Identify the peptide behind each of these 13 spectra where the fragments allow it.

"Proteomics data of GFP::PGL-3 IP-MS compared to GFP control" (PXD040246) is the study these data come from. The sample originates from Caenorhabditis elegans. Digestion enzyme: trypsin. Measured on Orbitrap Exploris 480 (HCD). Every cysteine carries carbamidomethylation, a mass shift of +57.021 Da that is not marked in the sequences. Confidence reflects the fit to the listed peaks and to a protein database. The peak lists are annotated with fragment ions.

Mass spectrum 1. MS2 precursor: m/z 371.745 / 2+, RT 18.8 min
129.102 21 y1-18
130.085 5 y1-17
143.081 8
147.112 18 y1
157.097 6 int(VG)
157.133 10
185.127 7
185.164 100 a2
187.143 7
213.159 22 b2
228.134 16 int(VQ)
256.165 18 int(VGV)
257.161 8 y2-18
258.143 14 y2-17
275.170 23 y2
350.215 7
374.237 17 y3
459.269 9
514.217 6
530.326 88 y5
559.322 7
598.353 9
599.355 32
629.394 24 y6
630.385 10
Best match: LVGVVQK (prob. 85%)
PTMs: none
Chemical formula: C34H63N9O9
Theoretical neutral mass: 741.4749 Da
Intensity explained: 77%
Bonds covered: 5 of 6
Protein: Mediator of RNA polymerase II transcription subunit 21 (mdt-21, Q6BER6)
Location: 108-114
Organism: Caenorhabditis elegans

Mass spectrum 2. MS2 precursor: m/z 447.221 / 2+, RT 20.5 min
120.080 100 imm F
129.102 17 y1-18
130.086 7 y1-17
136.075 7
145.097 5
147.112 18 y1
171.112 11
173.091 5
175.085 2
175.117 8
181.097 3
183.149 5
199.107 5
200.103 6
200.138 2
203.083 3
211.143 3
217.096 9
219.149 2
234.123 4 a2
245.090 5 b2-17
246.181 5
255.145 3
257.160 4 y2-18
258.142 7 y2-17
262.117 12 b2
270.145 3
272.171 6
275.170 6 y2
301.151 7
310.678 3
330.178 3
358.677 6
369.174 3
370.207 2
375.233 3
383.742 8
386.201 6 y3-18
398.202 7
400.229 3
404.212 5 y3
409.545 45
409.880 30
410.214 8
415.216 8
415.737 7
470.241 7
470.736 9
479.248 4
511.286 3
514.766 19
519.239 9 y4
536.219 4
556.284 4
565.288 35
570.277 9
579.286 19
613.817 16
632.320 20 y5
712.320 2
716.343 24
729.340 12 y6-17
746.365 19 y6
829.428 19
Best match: FNLDEQK (prob. 98%)
PTMs: none
Chemical formula: C39H60N10O14
Theoretical neutral mass: 892.4290 Da
Intensity explained: 38%
Bonds covered: 6 of 6
Protein: Myosin motor domain-containing protein (hum-4, Q20456)
Location: 1649-1655
Organism: Caenorhabditis elegans

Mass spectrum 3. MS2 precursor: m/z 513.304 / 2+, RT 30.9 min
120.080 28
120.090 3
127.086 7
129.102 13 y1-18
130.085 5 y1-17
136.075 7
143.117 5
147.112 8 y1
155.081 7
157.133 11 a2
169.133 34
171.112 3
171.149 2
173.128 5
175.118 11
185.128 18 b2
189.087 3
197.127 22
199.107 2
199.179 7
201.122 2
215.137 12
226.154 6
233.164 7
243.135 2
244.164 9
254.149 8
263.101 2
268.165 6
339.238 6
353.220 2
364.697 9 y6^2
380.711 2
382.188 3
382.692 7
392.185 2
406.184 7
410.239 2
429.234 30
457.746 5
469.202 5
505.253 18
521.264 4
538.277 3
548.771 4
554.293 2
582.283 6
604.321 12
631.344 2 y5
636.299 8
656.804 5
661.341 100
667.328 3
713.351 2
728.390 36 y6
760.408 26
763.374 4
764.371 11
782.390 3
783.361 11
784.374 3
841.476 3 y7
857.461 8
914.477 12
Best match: ALIPNEQIK (prob. 70%)

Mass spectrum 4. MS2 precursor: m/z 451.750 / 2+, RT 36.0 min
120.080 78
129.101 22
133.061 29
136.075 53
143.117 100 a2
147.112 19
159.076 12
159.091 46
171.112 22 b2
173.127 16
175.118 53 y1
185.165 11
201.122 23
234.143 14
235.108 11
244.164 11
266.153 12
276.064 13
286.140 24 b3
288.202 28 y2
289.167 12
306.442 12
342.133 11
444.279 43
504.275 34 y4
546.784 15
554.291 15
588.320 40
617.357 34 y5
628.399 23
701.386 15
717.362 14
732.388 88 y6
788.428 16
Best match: GLDISEIR (prob. 85%)
PTMs: none
Chemical formula: C38H67N11O14
Theoretical neutral mass: 901.4869 Da
Intensity explained: 40%
Bonds covered: 5 of 7
Protein: RNA helicase (C46F11.4, Q93382)
Location: 573-580
Organism: Caenorhabditis elegans

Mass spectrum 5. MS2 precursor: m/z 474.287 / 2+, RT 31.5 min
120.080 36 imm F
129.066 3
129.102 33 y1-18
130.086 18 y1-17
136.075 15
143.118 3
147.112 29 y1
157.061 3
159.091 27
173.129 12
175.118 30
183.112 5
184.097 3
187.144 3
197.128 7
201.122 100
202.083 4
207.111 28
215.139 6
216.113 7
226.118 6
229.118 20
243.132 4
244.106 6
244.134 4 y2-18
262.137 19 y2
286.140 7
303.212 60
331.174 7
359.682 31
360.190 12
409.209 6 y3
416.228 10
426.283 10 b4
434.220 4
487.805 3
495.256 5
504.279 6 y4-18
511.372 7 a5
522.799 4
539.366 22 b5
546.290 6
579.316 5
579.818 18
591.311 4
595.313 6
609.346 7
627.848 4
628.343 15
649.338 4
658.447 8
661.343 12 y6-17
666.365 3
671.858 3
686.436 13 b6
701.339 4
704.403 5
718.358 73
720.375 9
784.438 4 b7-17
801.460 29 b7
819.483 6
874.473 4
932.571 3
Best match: RIGVLFDK (prob. 60%)

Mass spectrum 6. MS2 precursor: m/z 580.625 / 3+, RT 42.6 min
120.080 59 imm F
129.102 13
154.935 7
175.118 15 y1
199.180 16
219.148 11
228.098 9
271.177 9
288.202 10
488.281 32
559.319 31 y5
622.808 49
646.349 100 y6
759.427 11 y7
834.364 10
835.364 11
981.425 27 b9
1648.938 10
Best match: SVM(+15.99)ASFLDNISLVGDR (prob. 85%)
PTMs: oxidation on M3
Chemical formula: C74H122N20O26S
Theoretical neutral mass: 1738.8560 Da
Intensity explained: 57%
Bonds covered: 4 of 15
Protein: Ras GTPase-activating protein gap-1 (gap-1, Q22720)
Location: 389-404
Organism: Caenorhabditis elegans

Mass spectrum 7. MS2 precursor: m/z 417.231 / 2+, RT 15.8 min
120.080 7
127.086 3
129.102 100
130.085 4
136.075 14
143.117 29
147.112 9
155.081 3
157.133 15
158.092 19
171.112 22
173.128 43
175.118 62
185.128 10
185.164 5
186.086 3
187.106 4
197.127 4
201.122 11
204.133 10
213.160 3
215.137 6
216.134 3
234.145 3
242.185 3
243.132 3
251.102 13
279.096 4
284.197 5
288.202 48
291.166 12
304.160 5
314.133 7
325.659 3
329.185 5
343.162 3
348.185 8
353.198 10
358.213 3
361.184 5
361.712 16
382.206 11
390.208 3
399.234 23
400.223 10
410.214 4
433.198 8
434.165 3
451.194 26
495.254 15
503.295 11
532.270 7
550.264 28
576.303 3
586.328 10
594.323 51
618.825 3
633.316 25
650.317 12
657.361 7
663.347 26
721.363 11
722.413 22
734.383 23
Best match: unidentified

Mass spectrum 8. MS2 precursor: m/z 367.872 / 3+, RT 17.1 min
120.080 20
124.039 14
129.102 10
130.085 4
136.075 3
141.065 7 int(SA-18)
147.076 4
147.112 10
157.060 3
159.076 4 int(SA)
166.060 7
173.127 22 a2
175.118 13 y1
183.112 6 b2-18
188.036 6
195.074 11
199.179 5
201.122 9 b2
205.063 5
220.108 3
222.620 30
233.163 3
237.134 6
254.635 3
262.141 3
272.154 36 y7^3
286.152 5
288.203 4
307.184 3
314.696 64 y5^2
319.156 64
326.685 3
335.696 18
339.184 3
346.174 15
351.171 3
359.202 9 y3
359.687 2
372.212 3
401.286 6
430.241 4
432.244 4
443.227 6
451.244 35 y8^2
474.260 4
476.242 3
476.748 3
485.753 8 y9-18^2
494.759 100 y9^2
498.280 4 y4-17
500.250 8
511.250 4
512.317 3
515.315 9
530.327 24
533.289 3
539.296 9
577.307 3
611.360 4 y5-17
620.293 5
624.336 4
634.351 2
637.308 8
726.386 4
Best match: ISSADLRPSR (prob. 98%)
PTMs: none
Chemical formula: C45H80N16O16
Theoretical neutral mass: 1100.5938 Da
Intensity explained: 45%
Bonds covered: 6 of 9
Protein: Rap guanine nucleotide exchange factor (pxf-1, G5EDB9)
Location: 753-762
Organism: Caenorhabditis elegans

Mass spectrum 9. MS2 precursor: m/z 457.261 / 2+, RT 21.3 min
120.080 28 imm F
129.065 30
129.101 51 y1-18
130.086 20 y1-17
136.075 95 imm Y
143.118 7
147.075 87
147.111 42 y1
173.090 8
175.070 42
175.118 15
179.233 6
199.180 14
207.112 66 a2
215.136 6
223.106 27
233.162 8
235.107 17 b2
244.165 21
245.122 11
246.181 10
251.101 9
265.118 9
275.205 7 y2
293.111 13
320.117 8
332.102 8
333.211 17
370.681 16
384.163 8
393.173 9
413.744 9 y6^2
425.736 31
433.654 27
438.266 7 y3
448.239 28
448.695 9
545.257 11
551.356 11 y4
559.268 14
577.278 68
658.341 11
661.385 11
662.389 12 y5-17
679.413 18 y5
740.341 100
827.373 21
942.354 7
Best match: SFQLYKK (prob. 95%)
PTMs: none
Chemical formula: C44H68N10O11
Theoretical neutral mass: 912.5069 Da
Intensity explained: 35%
Bonds covered: 6 of 6
Protein: Cathepsin L-like (cpl-1, O45734)
Location: 262-268
Organism: Caenorhabditis elegans

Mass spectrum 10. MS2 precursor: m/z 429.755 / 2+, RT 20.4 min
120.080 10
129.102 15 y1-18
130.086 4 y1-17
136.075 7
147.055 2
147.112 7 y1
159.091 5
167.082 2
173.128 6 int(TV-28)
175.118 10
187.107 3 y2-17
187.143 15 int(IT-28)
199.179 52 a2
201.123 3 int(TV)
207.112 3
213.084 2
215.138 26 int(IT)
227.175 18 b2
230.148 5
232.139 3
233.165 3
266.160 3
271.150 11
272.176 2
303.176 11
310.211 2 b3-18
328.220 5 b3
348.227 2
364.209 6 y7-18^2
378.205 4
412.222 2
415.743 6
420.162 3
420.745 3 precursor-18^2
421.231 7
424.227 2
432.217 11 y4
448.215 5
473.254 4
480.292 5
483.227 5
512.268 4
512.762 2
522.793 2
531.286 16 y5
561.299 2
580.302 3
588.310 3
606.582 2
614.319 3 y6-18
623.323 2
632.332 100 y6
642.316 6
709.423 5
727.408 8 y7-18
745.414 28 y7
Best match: LITVNNGK (prob. 45%); or ILTVEQR (prob. 40%)

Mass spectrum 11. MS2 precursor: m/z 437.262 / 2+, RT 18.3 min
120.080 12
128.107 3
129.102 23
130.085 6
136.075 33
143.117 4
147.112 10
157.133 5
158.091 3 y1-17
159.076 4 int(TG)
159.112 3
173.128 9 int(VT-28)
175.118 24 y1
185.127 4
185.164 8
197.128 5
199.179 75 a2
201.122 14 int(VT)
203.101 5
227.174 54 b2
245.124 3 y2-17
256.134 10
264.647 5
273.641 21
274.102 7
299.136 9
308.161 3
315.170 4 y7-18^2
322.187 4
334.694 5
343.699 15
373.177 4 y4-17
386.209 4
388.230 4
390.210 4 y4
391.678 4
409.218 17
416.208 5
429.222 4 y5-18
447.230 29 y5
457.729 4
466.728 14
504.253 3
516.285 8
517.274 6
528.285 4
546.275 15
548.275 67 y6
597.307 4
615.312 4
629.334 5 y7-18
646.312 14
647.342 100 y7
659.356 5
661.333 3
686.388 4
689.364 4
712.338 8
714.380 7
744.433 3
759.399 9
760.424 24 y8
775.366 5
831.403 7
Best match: ILVTGGASR (prob. 98%)
PTMs: none
Chemical formula: C37H68N12O12
Theoretical neutral mass: 872.5080 Da
Intensity explained: 54%
Bonds covered: 6 of 8
Protein: Uncharacterized sugar kinase R08D7.7 (R08D7.7, P30646)
Location: 430-438
Organism: Caenorhabditis elegans

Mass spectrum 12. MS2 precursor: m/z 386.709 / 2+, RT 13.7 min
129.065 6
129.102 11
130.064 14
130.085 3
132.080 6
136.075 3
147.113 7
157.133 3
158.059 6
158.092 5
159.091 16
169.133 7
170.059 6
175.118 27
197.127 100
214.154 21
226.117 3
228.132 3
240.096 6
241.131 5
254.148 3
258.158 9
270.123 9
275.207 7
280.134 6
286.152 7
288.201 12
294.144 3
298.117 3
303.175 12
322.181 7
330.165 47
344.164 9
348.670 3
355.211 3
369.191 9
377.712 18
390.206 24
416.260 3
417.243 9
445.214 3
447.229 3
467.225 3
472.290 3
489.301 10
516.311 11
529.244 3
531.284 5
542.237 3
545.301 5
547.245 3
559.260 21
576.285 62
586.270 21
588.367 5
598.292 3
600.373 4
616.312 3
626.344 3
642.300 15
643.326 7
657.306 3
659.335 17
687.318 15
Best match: unidentified

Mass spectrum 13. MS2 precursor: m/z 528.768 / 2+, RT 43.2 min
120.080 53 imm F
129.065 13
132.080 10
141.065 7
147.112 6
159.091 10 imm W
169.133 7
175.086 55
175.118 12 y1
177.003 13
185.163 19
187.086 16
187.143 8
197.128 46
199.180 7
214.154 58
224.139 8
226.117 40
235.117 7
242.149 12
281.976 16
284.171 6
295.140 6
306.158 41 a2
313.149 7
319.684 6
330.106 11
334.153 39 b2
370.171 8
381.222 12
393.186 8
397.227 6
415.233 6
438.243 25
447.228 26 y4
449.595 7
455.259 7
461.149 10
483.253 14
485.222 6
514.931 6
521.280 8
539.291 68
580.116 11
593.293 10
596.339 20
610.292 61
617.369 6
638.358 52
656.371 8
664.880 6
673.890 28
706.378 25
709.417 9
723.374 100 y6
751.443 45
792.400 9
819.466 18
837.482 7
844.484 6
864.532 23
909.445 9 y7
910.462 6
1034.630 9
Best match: FWLYSANR (prob. 75%)